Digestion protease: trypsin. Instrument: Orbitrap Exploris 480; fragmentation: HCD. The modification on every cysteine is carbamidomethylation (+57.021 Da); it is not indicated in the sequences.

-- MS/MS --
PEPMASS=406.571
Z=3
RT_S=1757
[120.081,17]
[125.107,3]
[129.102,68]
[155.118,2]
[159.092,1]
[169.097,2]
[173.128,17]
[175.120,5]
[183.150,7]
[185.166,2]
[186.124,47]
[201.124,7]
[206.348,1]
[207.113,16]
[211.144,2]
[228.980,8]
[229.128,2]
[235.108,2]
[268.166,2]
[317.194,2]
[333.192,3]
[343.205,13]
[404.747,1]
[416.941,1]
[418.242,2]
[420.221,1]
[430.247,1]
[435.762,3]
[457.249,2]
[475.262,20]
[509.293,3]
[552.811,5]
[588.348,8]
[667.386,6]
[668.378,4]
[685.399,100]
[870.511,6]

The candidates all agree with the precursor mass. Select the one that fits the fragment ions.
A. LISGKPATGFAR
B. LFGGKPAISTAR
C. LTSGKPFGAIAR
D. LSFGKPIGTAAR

D. How many b and y ions does each candidate match? 2 for A, 2 for B, 2 for C and 12 for D.

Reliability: 0.99
Ions assigned: 120.081 F immonium, 173.128 a2, 175.120 y1, 183.150 internal PI-CO, 186.124 internal GK, 201.124 b2, 207.113 internal SF-CO, 211.144 internal PI, 229.128 y2-NH3, 235.108 internal SF, 268.166 internal PIG, 317.194 y3, 333.192 internal FGK, 343.205 y7^2, 418.242 y4, 420.221 internal SFGK, 430.247 internal FGKP, 435.762 y9^2, 457.249 y5-H2O, 475.262 y5, 509.293 y10^2, 552.811 y11^2, 588.348 y6, 667.386 y7-H2O, 668.378 y7-NH3, 685.399 y7, 870.511 y9